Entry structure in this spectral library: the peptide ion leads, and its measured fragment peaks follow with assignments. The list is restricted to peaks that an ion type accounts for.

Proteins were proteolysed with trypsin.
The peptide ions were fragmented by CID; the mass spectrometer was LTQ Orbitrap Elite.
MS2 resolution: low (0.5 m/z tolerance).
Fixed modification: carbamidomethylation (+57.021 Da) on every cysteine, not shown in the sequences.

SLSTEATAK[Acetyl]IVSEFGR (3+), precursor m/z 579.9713
232.0: 105 y(2) / 379.2: 444 y(3) / 380.3: 71 y(3) isotope / 404.2: 65 y(7)++ / 457.3: 186 b(9)-H2O++ /
489.4: 120 y(8)++ / 508.2: 574 y(4) / 509.2: 174 y(4) isotope / 518.3: 70 b(5) / 522.9: 782 b(10)++ /
524.9: 234 y(9)++ / 561.3: 254 a(6) / 563.4: 582 b(11)-H2O++ / 589.3: 65 b(6) / 595.3: 999 y(5) /
596.2: 260 y(5) isotope / 607.0: 170 b(12)-H2O++ / 610.9: 86 y(11)++ / 615.7: 172 b(12)++ / 671.5: 231 b(13)-H2O++ /
690.3: 83 b(7) / 694.3: 641 y(6) / 695.4: 218 y(6) isotope / 726.0: 137 y(13)++ / 753.7: 108 b(14)++ /
760.5: 172 y(14)-H2O++ / 769.5: 293 y(14)++ / 807.3: 191 y(7) / 808.5: 100 y(7) isotope / 931.3: 262 b(9) /
932.4: 159 b(9) isotope / 1044.5: 340 b(10) / 1045.4: 126 b(10) isotope
P(correct): 0.99

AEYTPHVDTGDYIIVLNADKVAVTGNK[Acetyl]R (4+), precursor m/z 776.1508
459.3: 136 y(3) / 460.3: 43 y(3) isotope / 516.3: 999 y(4) / 517.3: 271 y(4) isotope / 617.3: 611 y(5) /
618.3: 192 y(5) isotope / 658.1: 112 y(12)++ / 698.5: 50 y(6)-H2O / 714.7: 88 y(13)++ / 716.4: 344 y(6) /
717.5: 163 y(6) isotope / 732.1: 145 b(13)++ / 739.5: 94 b(20)+++ / 763.8: 113 y(14)++ / 787.5: 72 y(7) /
788.7: 111 b(14)++ / 796.4: 593 b(22)+++ / 820.7: 108 y(15)++ / 838.1: 217 b(15)++ / 863.1: 960 b(24)+++ /
894.8: 145 b(16)++ / 968.2: 153 y(26)+++ / 1044.7: 109 y(19)++ or b(19)++ / 1108.8: 356 b(20)++ / 1158.3: 467 b(21)++ /
1193.8: 797 b(22)++ / 1243.4: 220 b(23)++ / 1462.7: 27 b(13)
P(correct): 0.99

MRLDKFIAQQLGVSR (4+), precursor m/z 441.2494
262.2: 59 y(2) / 361.3: 55 y(3) / 362.3: 19 y(3) isotope / 368.8: 81 b(9)+++ / 411.4: 297 b(10)+++ /
418.3: 611 y(4) / 419.3: 122 y(4) isotope / 468.1: 81 b(12)+++ / 531.4: 61 y(5) / 532.5: 23 y(5) isotope /
552.5: 125 b(9)++ / 616.6: 999 b(10)++
P(correct): 0.99

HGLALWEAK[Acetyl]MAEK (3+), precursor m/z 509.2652
147.1: 29 y(1) / 159.1: 55 imm. W / 258.1: 108 y(2)-H2O / 276.1: 249 y(2) / 339.7: 339 b(6)++ /
347.3: 126 y(3) / 360.3: 276 y(6)++ / 379.3: 64 b(4) / 404.4: 516 b(7)++ / 415.9: 190 y(7)-H2O++ /
424.9: 220 y(7)++ / 439.7: 277 b(8)++ / 478.3: 268 y(4) / 479.2: 50 y(4) isotope / 492.3: 431 b(5) /
493.3: 138 b(5) isotope / 524.9: 267 b(9)++ / 590.5: 353 b(10)++ / 626.0: 816 b(11)++ / 630.4: 66 y(5)-H2O /
648.4: 326 y(5) / 649.4: 103 y(5) isotope / 660.4: 23 b(6)-H2O / 678.4: 407 b(6) / 679.4: 107 b(6) isotope /
690.6: 999 b(12)++ / 719.5: 556 y(6) / 720.5: 222 y(6) isotope / 807.5: 190 b(7) / 808.5: 94 b(7) isotope /
848.5: 191 y(7) / 849.5: 56 y(7) isotope / 878.5: 36 b(8) / 1048.7: 28 b(9)
P(correct): 0.99